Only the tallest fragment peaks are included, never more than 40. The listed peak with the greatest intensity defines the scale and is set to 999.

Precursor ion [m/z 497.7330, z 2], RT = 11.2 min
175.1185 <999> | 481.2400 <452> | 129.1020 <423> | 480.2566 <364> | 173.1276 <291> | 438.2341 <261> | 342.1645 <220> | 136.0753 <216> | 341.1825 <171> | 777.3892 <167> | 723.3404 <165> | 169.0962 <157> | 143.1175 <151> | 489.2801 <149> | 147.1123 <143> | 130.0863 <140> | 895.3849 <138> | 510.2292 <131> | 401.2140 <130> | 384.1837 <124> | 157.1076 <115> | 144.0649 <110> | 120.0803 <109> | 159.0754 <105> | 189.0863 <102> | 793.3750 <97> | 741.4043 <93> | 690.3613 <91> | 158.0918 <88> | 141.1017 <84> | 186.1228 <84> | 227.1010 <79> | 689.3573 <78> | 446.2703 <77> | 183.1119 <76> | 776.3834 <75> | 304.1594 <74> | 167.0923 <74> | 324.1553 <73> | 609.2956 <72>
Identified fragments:
  175.12 y1
  510.23 y4
  609.30 y5
  723.34 y6
  895.38 y7
  157.11 y1-H2O
  158.09 y1-NH3
  136.08 imm. Y
Peptide: VD(+57.02)NVYGDR
Confidence: more likely than not
Other candidates: (+57.02)-VDNVYGDR, less likely
Positional isomers that this scan does not fully resolve.

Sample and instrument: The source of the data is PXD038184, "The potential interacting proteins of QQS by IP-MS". Organism(s): Arabidopsis thaliana. Conditions of this sample: material: anthers; time: flower stage 12-15; extract: immunoprecipitate. The proteins had been digested by trypsin. MS instrument: LTQ | fragmentation: HCD.